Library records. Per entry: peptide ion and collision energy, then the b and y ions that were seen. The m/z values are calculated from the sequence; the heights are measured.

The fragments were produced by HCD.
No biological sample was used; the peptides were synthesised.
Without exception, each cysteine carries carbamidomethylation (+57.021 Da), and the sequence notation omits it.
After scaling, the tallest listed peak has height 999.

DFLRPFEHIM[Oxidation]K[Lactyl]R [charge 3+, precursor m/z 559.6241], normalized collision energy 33
- 175.12; 419 [y1]
- 263.10; 233 [b2]
- 318.18; 56 [y4^2+]
- 375.24; 82 [y2]
- 386.71; 243 [y5^2+]
- 453.23; 62 [b7^2+]
- 521.76; 498 [b8^2+]
- 522.27; 537 [y3]
- 532.29; 239 [b4]
- 573.29; 163 [y8^2+]
- 578.30; 86 [b9^2+]
- 635.35; 299 [y4]
- 651.34; 94 [y9^2+]
- 651.82; 36 [b10^2+]
- 707.88; 178 [y10^2+]
- 772.41; 83 [y5]
- 776.41; 161 [b6]
- 905.45; 999 [b7]
- 1042.51; 243 [b8]

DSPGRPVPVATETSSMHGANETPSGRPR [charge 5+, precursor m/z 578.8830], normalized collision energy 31
- 175.12; 121 [y1]
- 203.07; 370 [b2]
- 243.15; 56 [y4^2+]
- 257.12; 71 [b5^2+]
- 272.17; 93 [y2]
- 305.65; 33 [b6^2+]
- 335.19; 232 [y6^2+]
- 355.19; 11 [b7^2+]
- 385.72; 166 [y7^2+]
- 403.71; 400 [b8^2+]
- 426.88; 144 [y12^3+]
- 499.57; 29 [y14^3+]
- 513.24; 69 [b5]
- 528.58; 197 [y15^3+]
- 562.27; 999 [y16^3+]
- 571.29; 419 [y11^2+]
- 605.28; 311 [y17^3+]
- 610.29; 45 [b6]
- 638.96; 364 [y18^3+]
- 639.82; 634 [y12^2+]
- 654.33; 19 [b13^2+]
- 662.64; 357 [y19^3+]
- 669.38; 37 [y6]
- 695.66; 58 [y20^3+]
- 705.34; 93 [y13^2+]
- 709.36; 488 [b7]
- 741.37; 8 [b15^2+]
- 748.85; 156 [y14^2+]
- 770.43; 47 [y7]
- 792.37; 414 [y15^2+]
- 806.42; 14 [b8]
- 842.89; 278 [y16^2+]
- 864.43; 6 [y25^3+]
- 875.41; 19 [b17^2+]
- 899.47; 19 [y8]
- 905.48; 79 [b9]
- 907.42; 318 [y17^2+]
- 939.44; 18 [b19^2+]
- 957.94; 57 [y18^2+]
- 976.52; 186 [b10]
- 993.46; 155 [y19^2+]
- 1091.52; 54 [y21^2+]

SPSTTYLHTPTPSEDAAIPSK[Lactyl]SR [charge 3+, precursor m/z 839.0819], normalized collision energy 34
- 175.12; 145 [y1]
- 185.09; 114 [b2]
- 262.15; 26 [y2]
- 272.12; 47 [b3]
- 323.68; 95 [y5^2+]
- 373.17; 22 [b4]
- 444.22; 11 [b8^2+]
- 462.27; 16 [y3]
- 549.30; 51 [y4]
- 637.28; 22 [b6]
- 646.35; 999 [y5]
- 759.44; 180 [y6]
- 807.87; 55 [b15^2+]
- 830.47; 184 [y7]
- 843.39; 15 [b16^2+]
- 878.90; 15 [b17^2+]
- 883.44; 12 [y16^2+]
- 887.43; 34 [b8]
- 901.51; 102 [y8]
- 988.47; 84 [b9]
- 1016.54; 98 [y9]
- 1145.58; 30 [y10]
- 1166.08; 16 [y21^2+]
- 1186.57; 90 [b11]
- 1232.61; 50 [y11]
- 1329.66; 68 [y12]
- 1527.76; 68 [y14]
- 1756.80; 16 [b17]

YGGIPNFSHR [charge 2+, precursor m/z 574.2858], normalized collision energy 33
- 175.12; 89 [y1]
- 221.09; 114 [b2]
- 278.11; 419 [b3]
- 312.18; 17 [y2]
- 379.19; 167 [y6^2+]
- 391.20; 14 [b4]
- 399.21; 31 [y3]
- 546.28; 47 [y4]
- 660.32; 68 [y5]
- 757.37; 999 [y6]
- 870.46; 7 [y7]
- 927.48; 43 [y8]
- 984.50; 60 [y9]

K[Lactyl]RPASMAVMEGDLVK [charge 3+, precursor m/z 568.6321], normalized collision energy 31
- 147.11; 631 [y1]
- 246.18; 319 [y2]
- 263.16; 103 [b4^2+]
- 306.68; 27 [b5^2+]
- 357.22; 286 [b2]
- 359.27; 108 [y3]
- 372.20; 256 [b6^2+]
- 396.20; 132 [y7^2+]
- 407.72; 193 [b7^2+]
- 457.25; 292 [b8^2+]
- 474.29; 30 [y4]
- 522.77; 34 [b9^2+]
- 525.31; 230 [b4]
- 531.31; 411 [y5]
- 612.35; 268 [b5]
- 660.36; 355 [y6]
- 673.32; 13 [b12^2+]
- 674.34; 49 [y13^2+]
- 743.39; 645 [b6]
- 779.39; 19 [b14^2+]
- 791.40; 879 [y7]
- 814.42; 999 [b7]
- 890.47; 248 [y8]
- 913.49; 448 [b8]
- 961.50; 222 [y9]
- 1044.53; 22 [b9]
- 1173.58; 17 [b10]

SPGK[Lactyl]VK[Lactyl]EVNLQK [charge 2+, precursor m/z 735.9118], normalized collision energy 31
- 147.11; 561 [y1]
- 185.09; 396 [b2]
- 275.17; 426 [y2]
- 388.26; 231 [y3]
- 435.73; 29 [b7^2+]
- 442.23; 999 [b4]
- 485.27; 134 [b8^2+]
- 502.30; 430 [y4]
- 515.30; 20 [y8^2+]
- 541.30; 654 [b5]
- 598.83; 12 [b10^2+]
- 601.37; 223 [y5]
- 615.36; 96 [y9^2+]
- 692.40; 727 [y11^2+]
- 730.41; 291 [y6]
- 741.41; 137 [b6]
- 870.46; 281 [b7]
- 930.53; 792 [y7]
- 969.53; 159 [b8]
- 1029.59; 965 [y8]
- 1083.57; 138 [b9]
- 1196.65; 87 [b10]
- 1229.71; 80 [y9]
- 1286.73; 309 [y10]
- 1324.71; 42 [b11]

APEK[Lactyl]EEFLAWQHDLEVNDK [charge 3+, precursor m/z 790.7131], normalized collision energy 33
- 147.11; 999 [y1]
- 169.10; 469 [b2]
- 262.14; 486 [y2]
- 298.14; 334 [b3]
- 376.18; 607 [y3]
- 475.25; 489 [y4]
- 485.24; 511 [y8^2+]
- 498.26; 365 [b4]
- 604.29; 162 [y5]
- 627.30; 179 [b5]
- 642.30; 263 [y10^2+]
- 677.82; 346 [y11^2+]
- 717.38; 331 [y6]
- 756.34; 334 [b6]
- 832.40; 691 [y7]
- 903.41; 348 [b7]
- 936.94; 150 [y15^2+]
- 948.44; 253 [b15^2+]
- 969.46; 980 [y8]
- 1016.49; 458 [b8]
- 1037.00; 291 [y16^2+]
- 1097.52; 196 [y9]
- 1283.60; 342 [y10]
- 1354.64; 438 [y11]

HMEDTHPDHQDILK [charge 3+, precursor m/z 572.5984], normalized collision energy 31
- 147.11; 999 [y1]
- 187.14; 12 [y3^2+]
- 260.20; 301 [y2]
- 269.11; 349 [b2]
- 308.69; 4 [y5^2+]
- 373.28; 56 [y3]
- 376.15; 115 [b6^2+]
- 377.22; 175 [y6^2+]
- 398.15; 60 [b3]
- 434.73; 55 [y7^2+]
- 482.18; 119 [b8^2+]
- 483.26; 346 [y8^2+]
- 488.31; 26 [y4]
- 513.18; 320 [b4]
- 550.71; 35 [b9^2+]
- 551.79; 54 [y9^2+]
- 614.22; 207 [b5]
- 614.74; 46 [b10^2+]
- 616.37; 29 [y5]
- 659.82; 29 [y11^2+]
- 672.26; 664 [b11^2+]
- 724.34; 150 [y12^2+]
- 728.80; 130 [b12^2+]
- 751.28; 160 [b6]
- 753.43; 88 [y6]
- 785.34; 30 [b13^2+]
- 789.86; 245 [y13^2+]
- 848.34; 6 [b7]
- 868.45; 49 [y7]
- 963.36; 13 [b8]
- 965.51; 366 [y8]
- 1203.61; 19 [y10]
- 1343.51; 6 [b11]
- 1456.59; 3 [b12]

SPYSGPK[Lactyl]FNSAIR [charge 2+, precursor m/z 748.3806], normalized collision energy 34
- 175.12; 247 [y1]
- 185.09; 364 [b2]
- 288.20; 52 [y2]
- 348.16; 232 [b3]
- 359.24; 23 [y3]
- 435.19; 115 [b4]
- 446.27; 62 [y4]
- 492.21; 47 [b5]
- 502.78; 271 [y8^2+]
- 531.29; 126 [y9^2+]
- 560.32; 177 [y5]
- 574.81; 54 [y10^2+]
- 704.86; 47 [y12^2+]
- 707.38; 302 [y6]
- 789.38; 125 [b7]
- 907.50; 97 [y7]
- 1004.55; 610 [y8]
- 1061.57; 815 [y9]
- 1148.61; 999 [y10]
- 1311.67; 394 [y11]

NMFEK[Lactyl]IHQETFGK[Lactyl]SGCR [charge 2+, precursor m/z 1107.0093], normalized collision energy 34
- 175.12; 605 [y1]
- 246.09; 868 [b2]
- 392.17; 79 [y3]
- 393.16; 999 [b3]
- 522.20; 565 [b4]
- 722.32; 378 [b5]
- 736.34; 165 [y6]
- 835.40; 109 [b6]
- 972.46; 230 [b7]
- 984.46; 71 [y8]
- 1100.52; 100 [b8]
- 1229.56; 100 [b9]
- 1821.85; 115 [b14]

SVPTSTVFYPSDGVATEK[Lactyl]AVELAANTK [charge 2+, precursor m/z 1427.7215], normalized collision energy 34
- 147.11; 141 [y1]
- 187.11; 93 [b2]
- 248.16; 339 [y2]
- 284.16; 98 [b3]
- 362.20; 493 [y3]
- 385.21; 294 [b4]
- 433.24; 890 [y4]
- 504.28; 971 [y5]
- 573.29; 490 [b6]
- 617.36; 736 [y6]
- 672.36; 245 [b7]
- 746.40; 879 [y7]
- 845.47; 690 [y8]
- 916.51; 743 [y9]
- 1116.63; 547 [y10]
- 1245.67; 299 [y11]
- 1346.72; 453 [y12]
- 1417.75; 456 [y13]
- 1437.69; 109 [b14]
- 1573.84; 306 [y15]
- 1775.90; 125 [y17]
- 1872.95; 999 [y18]